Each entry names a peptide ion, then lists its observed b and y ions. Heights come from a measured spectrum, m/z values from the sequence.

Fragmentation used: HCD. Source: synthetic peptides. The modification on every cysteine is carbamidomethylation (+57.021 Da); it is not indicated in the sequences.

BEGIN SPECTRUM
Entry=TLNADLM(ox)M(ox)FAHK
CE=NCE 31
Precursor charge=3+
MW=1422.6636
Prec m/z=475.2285
147.113:55 "y1",215.139:100 "b2",284.172:60 "y2",355.209:30 "y3",398.678:15 "y6++",455.220:30 "y7++",502.277:30 "y4",512.733:40 "y8++",
515.246:10 "b5",548.252:45 "y9++",605.273:40 "y10++",649.313:50 "y5",796.348:45 "y6",909.432:30 "y7",1024.459:40 "y8",1095.496:10 "y9"
END SPECTRUM

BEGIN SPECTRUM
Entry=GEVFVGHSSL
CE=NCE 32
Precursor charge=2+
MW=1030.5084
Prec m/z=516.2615
110.071:12 "imm(H)",132.102:20 "y1",187.071:100 "b2",219.134:17 "y2",286.140:39 "b3",306.166:2 "y3",373.695:4 "y7++",407.198:2 "b8++",
423.229:2 "y8++",433.208:7 "b4",443.225:22 "y4",500.246:55 "y5",599.315:55 "y6",746.383:66 "y7",845.452:17 "y8",900.421:8 "b9"
END SPECTRUM

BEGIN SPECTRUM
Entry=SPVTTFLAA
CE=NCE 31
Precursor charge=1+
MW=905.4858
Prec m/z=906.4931
185.092:66 "b2",274.176:20 "y3",284.160:100 "b3",385.208:75 "b4",486.256:62 "b5",633.324:84 "b6",746.408:36 "b7",817.445:20 "b8"
END SPECTRUM

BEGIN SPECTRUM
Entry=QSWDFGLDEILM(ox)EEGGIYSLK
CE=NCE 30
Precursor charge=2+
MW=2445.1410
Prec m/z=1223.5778
147.113:43 "y1",216.098:26 "b2",260.197:26 "y2",347.229:72 "y3",402.177:11 "b3",510.292:100 "y4",517.204:29 "b4",623.376:10 "y5",
664.273:8 "b5",680.398:26 "y6",737.419:89 "y7",866.462:62 "y8",995.504:70 "y9",1142.540:56 "y10",1255.624:91 "y11",1368.708:28 "y12",
1497.750:12 "y13",1612.777:35 "y14",1782.883:22 "y16"
END SPECTRUM